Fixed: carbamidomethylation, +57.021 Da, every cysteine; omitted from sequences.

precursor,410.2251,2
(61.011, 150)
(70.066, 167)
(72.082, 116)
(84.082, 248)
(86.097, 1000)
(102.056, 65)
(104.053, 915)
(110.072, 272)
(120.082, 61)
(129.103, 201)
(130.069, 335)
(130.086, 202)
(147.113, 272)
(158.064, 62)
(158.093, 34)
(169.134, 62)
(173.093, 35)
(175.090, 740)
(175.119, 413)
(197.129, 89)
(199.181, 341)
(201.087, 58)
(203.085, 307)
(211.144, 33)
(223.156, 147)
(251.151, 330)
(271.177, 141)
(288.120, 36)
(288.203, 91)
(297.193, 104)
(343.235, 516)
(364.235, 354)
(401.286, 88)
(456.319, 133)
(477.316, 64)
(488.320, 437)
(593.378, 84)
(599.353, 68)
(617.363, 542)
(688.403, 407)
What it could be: {"MAESLLR": "firm, 99%"}
Modified residues: none
Formula: C34H62N10O11S
Calculated monoisotopic mass: 818.4320 Da
Matched intensity: 55%
Bonds covered: 6 of 6
Protein: Malate dehydrogenase (SMACR_08400, A0A8S8ZBS2)
Location: 250-256
Protein's organism: Sordaria macrospora
Precursor neutral mass: 818.436 Da
What each peak is: 86.097 Imm-L/I, 102.056 Imm-E, 104.053 Imm-M, 158.093 y1-NH3, 173.093 internal AE-CO, 175.090 a2, 175.119 y1, 201.087 internal AE, 203.085 b2, 271.177 y2-NH3, 288.120 internal AES, 288.203 y2, 401.286 y3, 488.320 y4, 599.353 y5-H2O, 617.363 y5, 688.403 y6
Probable second peptide in the scan: LLHLPVK, 2+, precursor 410.28. Ions: 147.113 y1, 343.235 y3, 364.235 b3, 456.319 y4, 477.316 b4, 593.378 y5

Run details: Source species: Sordaria macrospora. Digest: trypsin. Instrument: Q Exactive HF; fragmentation: HCD.